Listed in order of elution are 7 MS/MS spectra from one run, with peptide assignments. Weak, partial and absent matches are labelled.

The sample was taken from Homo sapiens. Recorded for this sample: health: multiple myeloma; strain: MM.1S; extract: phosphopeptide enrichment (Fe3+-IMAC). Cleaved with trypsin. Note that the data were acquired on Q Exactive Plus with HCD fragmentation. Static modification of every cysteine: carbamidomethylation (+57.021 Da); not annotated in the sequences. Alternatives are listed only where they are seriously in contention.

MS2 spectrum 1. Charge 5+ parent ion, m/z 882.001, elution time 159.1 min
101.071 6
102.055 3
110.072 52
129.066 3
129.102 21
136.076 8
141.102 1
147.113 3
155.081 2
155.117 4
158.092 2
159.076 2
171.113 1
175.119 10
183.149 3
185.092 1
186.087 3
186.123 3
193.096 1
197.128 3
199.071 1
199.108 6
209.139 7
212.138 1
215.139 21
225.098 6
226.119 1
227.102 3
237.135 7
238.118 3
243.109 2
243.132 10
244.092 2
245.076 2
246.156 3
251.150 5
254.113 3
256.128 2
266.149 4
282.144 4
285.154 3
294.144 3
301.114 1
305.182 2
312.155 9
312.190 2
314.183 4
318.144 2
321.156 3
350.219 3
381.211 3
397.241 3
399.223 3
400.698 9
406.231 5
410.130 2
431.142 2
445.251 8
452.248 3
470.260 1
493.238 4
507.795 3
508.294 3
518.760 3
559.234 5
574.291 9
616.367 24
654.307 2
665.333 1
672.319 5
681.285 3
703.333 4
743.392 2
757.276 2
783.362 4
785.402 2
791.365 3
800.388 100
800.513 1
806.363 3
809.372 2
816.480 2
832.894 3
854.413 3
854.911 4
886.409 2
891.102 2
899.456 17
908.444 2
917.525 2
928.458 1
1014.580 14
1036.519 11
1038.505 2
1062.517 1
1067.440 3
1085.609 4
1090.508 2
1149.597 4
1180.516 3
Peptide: LES(+79.97)IDNHSSTGGQSDQGYGSKDELIKDDAEIHVPEEQAAR, 40%; LESIDNHSS(+79.97)TGGQSDQGYGSKDELIKDDAEIHVPEEQAAR, 15%; LESIDNHS(+79.97)STGGQSDQGYGSKDELIKDDAEIHVPEEQAAR, 10%; LESIDNHSST(+79.97)GGQSDQGYGSKDELIKDDAEIHVPEEQAAR, 5%
The doubt is over which residue is modified.
Precursor neutral mass: 4404.969 Da
Peak annotations under the best match:
- 800.388: y7
- 110.072: imm H
- 215.139: a2
- 899.456: y8
- 1036.519: y9
- 175.119: y1
- 243.132: b2
- 312.155: b3-H3PO4
- 400.698: y7(2+)
- 574.291: y5
- 445.251: y4
- 136.076: imm Y
- 237.135: int. HV
- 209.139: int. HV-CO
- 101.071: imm Q
- 199.108: int. PE-CO
- 225.098: int. HS
- 251.150: int. IH
- 703.333: y6
- 1149.597: y10
- 783.362: y7-NH3
- 854.911: y15(2+) isotope
- 227.102: int. PE
- 791.365: b7-H3PO4
- 186.087: int. GQ
- 246.156: y2
- 518.760: y9(2+)
- 102.055: imm E
- 350.219: int. IHV
- 854.413: y15(2+)
- 197.128: int. VP
- 1180.516: b12-H3PO4
- 244.092: int. DQ
- 410.130: b3
- 158.092: y1-NH3
- 654.307: b6-H3PO4
- 245.076: int. DE
- 159.076: int. TG
- 431.142: int. DDAE
- 243.109: int. GGQ
- 301.114: int. DQG
- 1062.517: y29(3+)

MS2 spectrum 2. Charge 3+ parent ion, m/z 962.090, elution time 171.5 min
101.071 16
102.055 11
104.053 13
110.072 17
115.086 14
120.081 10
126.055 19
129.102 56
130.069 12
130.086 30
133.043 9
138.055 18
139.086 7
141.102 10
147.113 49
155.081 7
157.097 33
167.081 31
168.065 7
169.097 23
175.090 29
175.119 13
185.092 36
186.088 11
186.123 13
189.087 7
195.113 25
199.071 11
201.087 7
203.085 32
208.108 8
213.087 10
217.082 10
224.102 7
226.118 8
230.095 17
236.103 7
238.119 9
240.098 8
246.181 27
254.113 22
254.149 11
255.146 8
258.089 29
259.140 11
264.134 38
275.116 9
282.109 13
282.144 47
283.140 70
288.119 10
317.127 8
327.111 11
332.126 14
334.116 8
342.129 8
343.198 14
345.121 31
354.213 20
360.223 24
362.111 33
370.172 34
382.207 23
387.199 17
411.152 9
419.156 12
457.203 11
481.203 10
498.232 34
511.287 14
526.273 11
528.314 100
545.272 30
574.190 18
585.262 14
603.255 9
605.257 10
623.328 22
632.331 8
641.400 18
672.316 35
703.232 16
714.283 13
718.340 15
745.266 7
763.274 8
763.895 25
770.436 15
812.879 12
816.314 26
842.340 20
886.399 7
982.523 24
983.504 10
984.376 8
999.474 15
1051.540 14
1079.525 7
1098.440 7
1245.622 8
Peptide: MAESPCSPSGQQPPSPPS(+79.97)PDELPANVK, 98%
Modified residues: phosphorylation on S18; Theoretical neutral mass: 2883.2456 Da; Precursor neutral mass: 2883.248 Da; Order taken from the database: M1-A2, P5-S7, P8-Q12, P13-S15, P16-S18, P19-D20, P23-A24
Peak annotations:
- 528.314: y5
- 283.140: int. PAN
- 129.102: y1-H2O
- 147.113: y1
- 282.144: int. PPS
- 264.134: int. PPS-H2O
- 672.316: y12(2+)
- 370.172: int. PSGQ
- 498.232: int. PSGQQ
- 362.111: int. PPS(+79.97)
- 203.085: b2
- 345.121: int. SPC
- 130.086: y1-NH3
- 175.090: a2
- 246.181: y2
- 763.895: y15-H3PO4(2+)
- 982.523: y9
- 360.223: y3
- 382.207: int. PANV
- 623.328: y12-H3PO4(2+)
- 641.400: y6
- 574.190: int. PPS(+79.97)PD
- 703.232: int. PPS(+79.97)PDE
- 101.071: imm Q
- 770.436: y7
- 332.126: b3
- 343.198: y3-NH3
- 511.287: y5-NH3
- 1051.540: y10-H3PO4
- 104.053: imm M
- 812.879: y15(2+)
- 419.156: b4
- 327.111: int. SPC-H2O
- 102.055: imm E
- 526.273: y10-H3PO4(2+)
- 288.119: int. AES
- 133.043: imm C(cam)
- 763.274: b7
- 342.129: int. PDE
- 745.266: b7-H2O

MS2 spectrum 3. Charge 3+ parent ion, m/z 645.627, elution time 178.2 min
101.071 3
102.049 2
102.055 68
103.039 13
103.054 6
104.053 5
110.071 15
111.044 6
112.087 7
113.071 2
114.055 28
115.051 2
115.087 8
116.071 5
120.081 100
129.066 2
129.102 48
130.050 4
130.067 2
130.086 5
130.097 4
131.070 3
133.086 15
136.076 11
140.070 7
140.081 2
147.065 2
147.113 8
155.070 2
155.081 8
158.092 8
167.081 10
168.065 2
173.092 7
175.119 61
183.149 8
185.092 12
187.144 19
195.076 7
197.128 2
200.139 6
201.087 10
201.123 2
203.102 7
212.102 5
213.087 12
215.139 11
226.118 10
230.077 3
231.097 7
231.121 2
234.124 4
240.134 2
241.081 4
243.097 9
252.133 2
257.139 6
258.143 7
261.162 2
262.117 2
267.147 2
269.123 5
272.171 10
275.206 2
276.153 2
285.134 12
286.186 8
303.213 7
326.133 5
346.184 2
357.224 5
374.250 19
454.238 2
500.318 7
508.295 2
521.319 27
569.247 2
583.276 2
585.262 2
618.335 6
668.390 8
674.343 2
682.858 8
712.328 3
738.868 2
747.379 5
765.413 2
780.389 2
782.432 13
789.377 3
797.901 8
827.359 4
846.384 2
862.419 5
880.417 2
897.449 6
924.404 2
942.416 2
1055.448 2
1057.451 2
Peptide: (+42.01)-AETEERS(+79.97)LDNFFAKR, 99%
Modified residues: acetylation on the N-terminus and phosphorylation on S7; Theoretical neutral mass: 1933.8571 Da; Precursor neutral mass: 1933.859 Da; Order taken from the database: T3-L8
Peak annotations:
- 120.081: imm F
- 102.055: imm E
- 175.119: y1
- 114.055: b1
- 521.319: y4
- 374.250: y3
- 782.432: y6
- 213.087: int. ET-H2O
- 243.097: b2
- 286.186: y2-NH3
- 797.901: y13-H3PO4(2+)
- 682.858: y11-H3PO4(2+)
- 158.092: y1-NH3
- 668.390: y5
- 112.087: imm R-NH3
- 231.097: int. ET
- 303.213: y2
- 203.102: int. ET-CO
- 618.335: y10-H3PO4(2+)
- 200.139: int. AK
- 897.449: y7
- 862.419: y14-H3PO4(2+)
- 357.224: y3-NH3
- 747.379: y12-H3PO4(2+)
- 326.133: b3-H2O
- 827.359: b7-H3PO4
- 234.124: int. NF-CO
- 230.077: int. DN
- 765.413: y6-NH3
- 261.162: y4(2+)
- 585.262: b10-H3PO4(2+)
- 262.117: int. NF

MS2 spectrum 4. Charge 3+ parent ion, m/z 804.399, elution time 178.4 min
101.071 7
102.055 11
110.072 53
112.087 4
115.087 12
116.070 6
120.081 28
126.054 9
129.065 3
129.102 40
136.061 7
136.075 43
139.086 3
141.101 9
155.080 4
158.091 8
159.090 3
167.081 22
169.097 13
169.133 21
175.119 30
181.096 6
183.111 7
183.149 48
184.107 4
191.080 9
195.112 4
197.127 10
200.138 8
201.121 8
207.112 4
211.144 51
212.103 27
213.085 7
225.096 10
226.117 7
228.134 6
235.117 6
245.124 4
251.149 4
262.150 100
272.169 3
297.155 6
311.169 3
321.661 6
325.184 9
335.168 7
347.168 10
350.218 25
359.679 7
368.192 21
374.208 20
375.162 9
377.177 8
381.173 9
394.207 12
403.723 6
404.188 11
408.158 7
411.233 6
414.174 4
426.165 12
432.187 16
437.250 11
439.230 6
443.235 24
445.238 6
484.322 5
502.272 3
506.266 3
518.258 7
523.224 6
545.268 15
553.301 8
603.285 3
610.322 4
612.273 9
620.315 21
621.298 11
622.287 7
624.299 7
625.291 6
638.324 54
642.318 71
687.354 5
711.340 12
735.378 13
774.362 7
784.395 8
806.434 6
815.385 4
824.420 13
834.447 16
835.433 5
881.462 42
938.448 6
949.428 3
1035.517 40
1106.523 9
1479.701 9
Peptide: VLHSSNPVPLYAPNLS(+79.97)PPADSR, 99%
Modified residues: phosphorylation on S16; Theoretical neutral mass: 2410.1682 Da; Precursor neutral mass: 2410.175 Da; Order taken from the database: V1-H3, S5-N6, P9-S16, P18-A19
Peak annotations:
- 262.150: y2
- 642.318: y6
- 638.324: b6
- 110.072: imm H
- 211.144: int. PL
- 183.149: int. PL-CO
- 136.075: imm Y
- 1035.517: y10-H3PO4
- 175.119: y1
- 212.103: int. NP
- 350.218: b3
- 368.192: b7(2+)
- 620.315: b6-H2O
- 169.133: int. PV-CO
- 374.208: int. PLY
- 834.447: b8
- 545.268: y5
- 824.420: y8-H3PO4
- 735.378: b7
- 169.097: int. AP
- 711.340: y7-H3PO4
- 437.250: b4
- 621.298: b6-NH3
- 225.096: int. HS
- 197.127: int. PV
- 141.101: int. AP-CO
- 325.184: int. PNL
- 377.177: y3
- 158.091: y1-NH3
- 200.138: int. NL-CO
- 359.679: b7-NH3(2+)
- 625.291: y6-NH3
- 321.661: y6(2+)
- 228.134: int. NL
- 195.112: int. PP
- 112.087: imm R-NH3
- 251.149: int. LH
- 245.124: y2-NH3
- 184.107: int. NP-CO
- 506.266: b5-H2O
- 311.169: int. NPV

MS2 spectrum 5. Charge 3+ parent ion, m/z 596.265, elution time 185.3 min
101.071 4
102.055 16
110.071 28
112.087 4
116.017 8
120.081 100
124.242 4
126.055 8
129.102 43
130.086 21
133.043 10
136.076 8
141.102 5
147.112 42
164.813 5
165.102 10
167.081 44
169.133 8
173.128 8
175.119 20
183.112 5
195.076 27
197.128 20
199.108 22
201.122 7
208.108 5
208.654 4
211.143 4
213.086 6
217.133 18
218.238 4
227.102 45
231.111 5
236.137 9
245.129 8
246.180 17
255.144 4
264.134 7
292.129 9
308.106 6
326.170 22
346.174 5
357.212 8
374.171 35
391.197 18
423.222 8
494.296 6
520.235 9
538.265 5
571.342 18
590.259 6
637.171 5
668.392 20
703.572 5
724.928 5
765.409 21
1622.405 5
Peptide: FPEFCSSPS(+79.97)PPVEVK, 45%; FPEFCSS(+79.97)PSPPVEVK, 35%; FPEFCS(+79.97)SPSPPVEVK, 10%
The doubt is over which residue is modified.
Precursor neutral mass: 1785.773 Da
Peak annotations under the best match:
- 120.081: imm F
- 129.102: y1-H2O
- 147.112: y1
- 374.171: b3
- 326.170: int. PVE
- 130.086: y1-NH3
- 668.392: y6
- 217.133: a2
- 571.342: y5
- 246.180: y2
- 102.055: imm E
- 133.043: imm C(cam)
- 357.212: y3-H2O
- 245.129: b2
- 423.222: int. PPVE
- 590.259: precursor-H2O(3+)
- 346.174: a3

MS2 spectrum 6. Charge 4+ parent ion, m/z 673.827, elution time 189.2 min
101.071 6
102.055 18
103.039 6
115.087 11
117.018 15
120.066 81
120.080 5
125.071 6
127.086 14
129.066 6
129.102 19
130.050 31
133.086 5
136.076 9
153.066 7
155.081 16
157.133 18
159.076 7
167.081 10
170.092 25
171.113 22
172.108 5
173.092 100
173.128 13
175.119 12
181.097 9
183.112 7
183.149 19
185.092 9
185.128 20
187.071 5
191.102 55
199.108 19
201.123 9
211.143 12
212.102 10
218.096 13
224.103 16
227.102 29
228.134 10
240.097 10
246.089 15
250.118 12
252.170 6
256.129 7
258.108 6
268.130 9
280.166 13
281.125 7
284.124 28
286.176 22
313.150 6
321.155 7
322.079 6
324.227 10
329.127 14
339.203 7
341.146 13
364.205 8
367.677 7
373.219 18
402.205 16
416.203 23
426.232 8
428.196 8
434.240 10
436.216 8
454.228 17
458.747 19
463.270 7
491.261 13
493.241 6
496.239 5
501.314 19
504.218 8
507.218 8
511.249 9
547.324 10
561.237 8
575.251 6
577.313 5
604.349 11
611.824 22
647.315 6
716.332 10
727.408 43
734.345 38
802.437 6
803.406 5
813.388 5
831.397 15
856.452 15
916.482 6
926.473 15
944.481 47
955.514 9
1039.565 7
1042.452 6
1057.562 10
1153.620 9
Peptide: NMTVEQLLTGSPTS(+79.97)PTVEPEKPTR, 75%; NMTVEQLLTGS(+79.97)PTSPTVEPEKPTR, 10%
The doubt is over which residue is modified.
Precursor neutral mass: 2691.279 Da
Peak annotations under the best match:
- 727.408: y6
- 611.824: y11-H3PO4(2+)
- 501.314: y4
- 373.219: y3
- 102.055: imm E
- 856.452: y7
- 246.089: b2
- 329.127: b3-H2O
- 218.096: a2
- 175.119: y1
- 1153.620: y10
- 955.514: y8
- 428.196: b4-H2O
- 364.205: y6(2+)
- 575.251: b5
- 101.071: imm Q
- 577.313: y10(2+)

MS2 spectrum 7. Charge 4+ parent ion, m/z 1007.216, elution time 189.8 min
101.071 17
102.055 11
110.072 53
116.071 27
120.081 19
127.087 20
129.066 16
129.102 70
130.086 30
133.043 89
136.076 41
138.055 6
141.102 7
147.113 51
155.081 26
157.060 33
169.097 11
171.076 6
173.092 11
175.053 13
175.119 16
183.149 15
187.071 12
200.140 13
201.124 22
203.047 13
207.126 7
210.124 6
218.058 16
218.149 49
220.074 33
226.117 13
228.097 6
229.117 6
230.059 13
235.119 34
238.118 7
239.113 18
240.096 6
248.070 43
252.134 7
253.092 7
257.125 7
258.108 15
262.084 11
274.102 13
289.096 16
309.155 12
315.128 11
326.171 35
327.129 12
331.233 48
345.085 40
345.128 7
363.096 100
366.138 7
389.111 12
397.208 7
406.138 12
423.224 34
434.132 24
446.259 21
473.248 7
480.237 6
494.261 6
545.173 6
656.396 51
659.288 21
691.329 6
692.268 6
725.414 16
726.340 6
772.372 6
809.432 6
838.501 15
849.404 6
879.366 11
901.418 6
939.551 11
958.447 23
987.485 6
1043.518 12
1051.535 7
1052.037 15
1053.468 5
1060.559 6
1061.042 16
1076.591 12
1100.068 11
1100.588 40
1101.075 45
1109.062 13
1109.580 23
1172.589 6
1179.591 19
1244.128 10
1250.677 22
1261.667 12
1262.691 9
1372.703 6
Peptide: CSDAAGYPHATHDLEGPPLDAYSIQGQHTIS(+79.97)PLDLAK, 90%
Modified residues: phosphorylation on S31; Theoretical neutral mass: 4024.8303 Da; Precursor neutral mass: 4024.835 Da; Order taken from the database: C1-S2, A5-D13, L14-G16, P17-S31, P32-L33
Peak annotations:
- 363.096: b3
- 133.043: a1
- 129.102: y1-H2O
- 110.072: imm H
- 147.113: y1
- 656.396: y6
- 218.149: y2
- 331.233: y3
- 248.070: b2
- 136.076: imm Y
- 345.085: b3-H2O
- 326.171: int. PLD
- 235.119: int. PH
- 423.224: int. PPLD
- 220.074: a2
- 130.086: y1-NH3
- 155.081: int. GP
- 434.132: b4
- 201.124: y2-NH3
- 659.288: int. PHATHD
- 446.259: y4
- 127.087: int. GP-CO
- 239.113: int. TH
- 101.071: imm Q
- 129.066: int. AG
- 725.414: y7-H3PO4
- 258.108: int. DAA
- 838.501: y8-H3PO4
- 274.102: int. SDA
- 230.059: b2-H2O
- 200.140: y2-H2O
- 187.071: int. DA
- 406.138: a4
- 315.128: int. DAAG
- 939.551: y9-H3PO4
- 173.092: int. AT
- 102.055: imm E
- 207.126: int. PH-CO
- 397.208: int. LEGP
- 252.134: int. GPP
- 253.092: int. HD
- 1172.589: y21(2+)
- 494.261: int. PPLDA
- 229.117: int. DL
- 692.268: b13(2+)